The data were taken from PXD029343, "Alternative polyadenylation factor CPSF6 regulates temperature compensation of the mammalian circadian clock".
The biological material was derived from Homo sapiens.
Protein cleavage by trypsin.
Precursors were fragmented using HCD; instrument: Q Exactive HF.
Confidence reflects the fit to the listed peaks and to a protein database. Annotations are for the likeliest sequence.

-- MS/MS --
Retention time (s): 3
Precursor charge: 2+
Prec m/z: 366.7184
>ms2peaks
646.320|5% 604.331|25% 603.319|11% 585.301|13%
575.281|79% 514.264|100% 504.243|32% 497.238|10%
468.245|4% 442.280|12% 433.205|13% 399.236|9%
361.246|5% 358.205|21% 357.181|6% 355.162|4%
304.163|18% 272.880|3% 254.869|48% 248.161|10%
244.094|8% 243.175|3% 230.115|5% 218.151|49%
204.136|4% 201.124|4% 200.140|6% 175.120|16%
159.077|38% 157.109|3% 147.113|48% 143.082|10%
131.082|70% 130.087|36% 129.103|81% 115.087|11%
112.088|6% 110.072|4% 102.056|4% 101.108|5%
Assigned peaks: 147.113 -> y(1), 361.246 -> y(3), 604.331 -> y(6), 129.103 -> y(1)-H2O, 130.087 -> y(1)-NH3, 355.162 -> b(4)-NH3, 101.108 -> a(1), 358.205 -> p-NH3++, 102.056 -> E immonium
Rank 1: KGGETIK
Estimated probability: 0.80
Lower-ranked matches: KGGETLK - 0.05
Measured neutral mass: 731.422 Da
Looks chimeric with: SAAAEER, charge 2, m/z 367.18; its peaks: 159.077 -> b(2), 175.120 -> y(1), 230.115 -> b(3), 304.163 -> y(2), 433.205 -> y(3), 504.243 -> y(4), 575.281 -> y(5), 646.320 -> y(6)